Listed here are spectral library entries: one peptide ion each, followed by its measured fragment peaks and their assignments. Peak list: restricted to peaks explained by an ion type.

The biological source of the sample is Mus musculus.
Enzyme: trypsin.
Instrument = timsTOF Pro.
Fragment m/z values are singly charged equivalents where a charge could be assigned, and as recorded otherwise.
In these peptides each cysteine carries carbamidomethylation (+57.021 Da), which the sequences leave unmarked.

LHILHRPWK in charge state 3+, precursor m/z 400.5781
223.154: 0.26 (a2),
251.148: 0.25 (b2),
316.165: 0.12 (y2-NH3),
364.236: 0.13 (b3),
520.333: 0.18 (int(ILHR)),
577.296: 0.10 (int(HRPW)),
586.347: 0.25 (y4),
706.386: 0.24 (y5-NH3),
723.404: 0.91 (y5),
836.488: 0.76 (y6),
949.570: 0.21 (y7),
1086.628: 1.00 (y8)
ID confidence: 99%